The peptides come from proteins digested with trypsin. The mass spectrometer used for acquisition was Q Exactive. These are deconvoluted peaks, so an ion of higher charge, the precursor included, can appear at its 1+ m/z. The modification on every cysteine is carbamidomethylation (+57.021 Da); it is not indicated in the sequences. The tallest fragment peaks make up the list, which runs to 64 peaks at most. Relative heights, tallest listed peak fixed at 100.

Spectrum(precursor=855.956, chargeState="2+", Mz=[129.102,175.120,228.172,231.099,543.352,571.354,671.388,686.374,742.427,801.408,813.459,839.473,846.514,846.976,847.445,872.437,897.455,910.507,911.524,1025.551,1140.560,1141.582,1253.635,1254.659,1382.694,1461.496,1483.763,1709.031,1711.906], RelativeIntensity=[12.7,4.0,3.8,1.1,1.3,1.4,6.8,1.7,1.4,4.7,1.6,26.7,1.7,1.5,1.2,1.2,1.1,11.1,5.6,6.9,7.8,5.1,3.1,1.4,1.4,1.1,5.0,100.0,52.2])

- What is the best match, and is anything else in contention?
  KVTEIDDAPAPAQLSR (confidence 99%)

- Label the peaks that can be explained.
  175.12 is y1, 228.17 is b2, 543.35 is a5, 571.35 is b5, 671.39 is y6, 686.37 is b6, 742.43 is y7, 801.41 is b7, 839.47 is y8, 847.45 is prec-NH3^2, 872.44 is b8, 910.51 is y9, 1025.55 is y10, 1140.56 is y11, 1253.64 is y12, 1382.69 is y13, 1483.76 is y14

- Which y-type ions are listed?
  y1, y6, y7, y8, y9, y10, y11, y12, y13 and y14.

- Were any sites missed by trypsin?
  Count: 1. Location: after K1.

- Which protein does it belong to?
  Casein kinase substrate phosphoprotein PP28 domain-containing protein (NEMVEDRAFT_v1g237021, A7S8B5), residues 99 to 114.